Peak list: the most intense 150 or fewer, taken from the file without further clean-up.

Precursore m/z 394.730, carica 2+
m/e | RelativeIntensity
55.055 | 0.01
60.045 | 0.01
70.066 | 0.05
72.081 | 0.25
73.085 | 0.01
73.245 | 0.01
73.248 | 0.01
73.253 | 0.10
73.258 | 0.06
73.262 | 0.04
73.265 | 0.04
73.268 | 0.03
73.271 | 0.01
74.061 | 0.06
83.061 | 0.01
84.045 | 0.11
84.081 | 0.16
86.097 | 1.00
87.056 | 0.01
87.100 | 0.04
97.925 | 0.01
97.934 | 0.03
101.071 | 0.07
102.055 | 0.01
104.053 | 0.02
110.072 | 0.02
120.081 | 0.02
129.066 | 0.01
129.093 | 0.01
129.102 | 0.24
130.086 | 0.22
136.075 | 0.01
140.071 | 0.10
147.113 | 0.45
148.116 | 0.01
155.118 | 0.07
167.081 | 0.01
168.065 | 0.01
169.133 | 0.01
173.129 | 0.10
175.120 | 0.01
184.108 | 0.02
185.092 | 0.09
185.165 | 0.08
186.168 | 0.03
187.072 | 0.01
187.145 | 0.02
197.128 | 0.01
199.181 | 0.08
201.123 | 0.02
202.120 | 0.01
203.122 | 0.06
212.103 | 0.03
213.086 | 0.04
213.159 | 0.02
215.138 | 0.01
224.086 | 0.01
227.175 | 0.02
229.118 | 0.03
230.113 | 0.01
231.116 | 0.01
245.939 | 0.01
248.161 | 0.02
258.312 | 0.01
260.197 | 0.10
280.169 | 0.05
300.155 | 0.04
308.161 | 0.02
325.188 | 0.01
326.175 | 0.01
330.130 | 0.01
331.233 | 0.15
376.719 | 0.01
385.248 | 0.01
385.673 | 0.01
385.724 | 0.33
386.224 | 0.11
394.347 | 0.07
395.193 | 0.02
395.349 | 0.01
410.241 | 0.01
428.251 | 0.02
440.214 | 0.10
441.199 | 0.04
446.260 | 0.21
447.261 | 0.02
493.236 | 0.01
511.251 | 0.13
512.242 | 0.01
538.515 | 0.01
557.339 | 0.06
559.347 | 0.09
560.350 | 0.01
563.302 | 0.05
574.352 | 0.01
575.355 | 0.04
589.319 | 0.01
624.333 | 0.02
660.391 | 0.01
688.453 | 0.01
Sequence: QTLDALK
Conf.: 99%
Competing matches: nothing close
Elemental formula: C34H61N9O12 | Theoretical neutral mass: 787.4440 Da | Bonds covered: 6 of 6 | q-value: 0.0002 | Order not shown by the fragments: none
Labelled peaks:
74.061,immonium T
84.045,immonium Q-NH3
84.081,immonium K-NH3
86.097,immonium L/I
87.100,immonium L/I iso1
101.071,a1
129.102,y1-H2O
130.086,y1-NH3
147.113,y1
148.116,y1 iso1
187.072,internal-DA
187.145,internal-TL-CO
197.128,internal-TL-H2O
201.123,internal-LD-CO
202.120,a2
212.103,b2-H2O
213.086,b2-NH3
215.138,internal-TL
229.118,internal-LD
230.113,b2
260.197,y2
300.155,internal-LDA
325.188,b3-H2O
326.175,b3-NH3
331.233,y3
385.724,prec-H2O^2
386.224,prec-H2O^2 iso1
428.251,y4-H2O
440.214,b4-H2O
441.199,b4-NH3
446.260,y4
447.261,y4 iso1
511.251,b5-H2O
559.347,y5
560.350,y5 iso1
624.333,b6-H2O
660.391,y6

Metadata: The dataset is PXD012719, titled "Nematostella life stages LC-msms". The sample analysed here came from Nematostella vectensis. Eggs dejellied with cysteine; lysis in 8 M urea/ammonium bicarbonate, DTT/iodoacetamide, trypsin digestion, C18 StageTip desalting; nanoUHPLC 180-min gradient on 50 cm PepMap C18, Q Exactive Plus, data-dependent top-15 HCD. Proteins were digested with trypsin. The method of fragmentation was HCD.